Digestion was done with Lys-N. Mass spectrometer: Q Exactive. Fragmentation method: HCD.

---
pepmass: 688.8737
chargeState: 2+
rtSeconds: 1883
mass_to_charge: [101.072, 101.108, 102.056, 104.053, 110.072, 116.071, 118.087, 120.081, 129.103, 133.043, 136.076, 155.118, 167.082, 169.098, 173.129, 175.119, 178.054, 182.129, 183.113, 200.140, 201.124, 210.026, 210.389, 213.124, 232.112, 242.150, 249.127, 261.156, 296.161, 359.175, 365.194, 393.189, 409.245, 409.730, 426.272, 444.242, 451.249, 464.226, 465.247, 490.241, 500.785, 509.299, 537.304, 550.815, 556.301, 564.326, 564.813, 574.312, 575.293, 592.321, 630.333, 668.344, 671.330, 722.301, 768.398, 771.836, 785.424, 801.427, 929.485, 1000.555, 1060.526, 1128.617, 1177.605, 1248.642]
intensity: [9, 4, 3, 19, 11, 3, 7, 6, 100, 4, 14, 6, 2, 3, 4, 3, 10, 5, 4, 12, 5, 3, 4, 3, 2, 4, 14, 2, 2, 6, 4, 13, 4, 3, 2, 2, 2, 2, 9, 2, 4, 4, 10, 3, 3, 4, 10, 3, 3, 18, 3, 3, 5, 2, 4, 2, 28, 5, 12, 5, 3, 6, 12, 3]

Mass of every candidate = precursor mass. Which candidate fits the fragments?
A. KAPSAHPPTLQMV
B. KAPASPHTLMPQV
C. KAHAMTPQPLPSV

Result: A, KAPSAHPPTLQMV.

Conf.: high
Peak assignments: 785.424 [y7], 104.053 [M immonium], 592.321 [b6], 249.127 [y2], 393.189 [internal-PSAH], 1177.605 [y11], 200.140 [b2], 110.072 [H immonium], 564.813 [b11^2], 537.304 [internal-PPTLQ], 101.072 [Q immonium], 118.087 [y1], 1128.617 [b11], 359.175 [y3-H2O], 1000.555 [b10], 182.129 [b2-H2O], 183.113 [b2-NH3], 409.245 [internal-PPTL], 101.108 [a1], 564.326 [a6], 500.785 [b10^2], 768.398 [y7-NH3], 1248.642 [y12], 668.344 [internal-PPTLQM], 574.312 [b6-H2O], 575.293 [b6-NH3], 630.333 [b12^2], 556.301 [b11-NH3^2], 444.242 [b9^2], 296.161 [internal-PPT], 490.241 [internal-PSAHP]